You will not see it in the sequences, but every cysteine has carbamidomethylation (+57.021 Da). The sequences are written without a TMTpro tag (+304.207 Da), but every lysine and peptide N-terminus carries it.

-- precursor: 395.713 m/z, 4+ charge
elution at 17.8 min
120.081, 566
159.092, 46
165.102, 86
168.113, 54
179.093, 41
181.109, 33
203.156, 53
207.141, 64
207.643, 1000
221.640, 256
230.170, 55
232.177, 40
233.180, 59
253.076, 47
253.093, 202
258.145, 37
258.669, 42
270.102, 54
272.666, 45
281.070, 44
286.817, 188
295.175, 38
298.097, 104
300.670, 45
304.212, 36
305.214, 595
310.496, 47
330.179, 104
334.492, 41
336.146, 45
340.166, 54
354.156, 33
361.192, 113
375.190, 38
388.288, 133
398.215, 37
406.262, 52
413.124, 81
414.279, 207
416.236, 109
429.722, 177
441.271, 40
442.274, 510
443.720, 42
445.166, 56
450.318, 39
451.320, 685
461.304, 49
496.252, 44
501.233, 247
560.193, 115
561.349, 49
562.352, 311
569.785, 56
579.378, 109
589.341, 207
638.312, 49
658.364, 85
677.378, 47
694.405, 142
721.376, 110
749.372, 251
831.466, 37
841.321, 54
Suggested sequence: HFCHDQK
ID confidence: 99%
Lower-ranked matches: none
Mods: only the fixed ones
Intensity explained: 63%
Cleavages seen: 6 of 6
Protein's organism: Mus musculus
Measured neutral mass: 1578.823 Da
Termini: one end was not made by the enzyme
Order not fixed by the main ion series: none
Fragment annotation: 120.081 [immonium F], 221.640 [b1^2], 253.093 [HD internal], 270.102 [CH-CO internal], 295.175 [b2^2], 298.097 [CH internal], 305.214 [intact tag], 334.492 [b5^3], 375.190 [b3^2], 413.124 [CHD internal], 414.279 [a1], 416.236 [y4^2], 442.274 [b1], 443.720 [b4^2], 445.166 [FCH internal], 451.320 [y1], 496.252 [y5^2], 501.233 [b5^2], 560.193 [FCHD internal], 561.349 [a2], 562.352 [y2-NH3], 569.785 [y6^2], 579.378 [y2], 589.341 [b2], 677.378 [y3-NH3], 694.405 [y3], 721.376 [a3], 749.372 [b3], 831.466 [y4]

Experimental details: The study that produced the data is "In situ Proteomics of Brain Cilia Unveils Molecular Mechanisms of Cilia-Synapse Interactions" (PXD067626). This one is from Mus musculus. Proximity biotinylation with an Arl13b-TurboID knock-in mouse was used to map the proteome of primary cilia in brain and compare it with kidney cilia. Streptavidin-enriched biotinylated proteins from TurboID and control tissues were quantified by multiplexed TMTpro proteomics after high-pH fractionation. Sample conditions: extract: streptavidin-enriched biotinylated proteins; fraction: fraction 6. The peptides come from proteins digested with trypsin. Spectra were acquired by HCD fragmentation.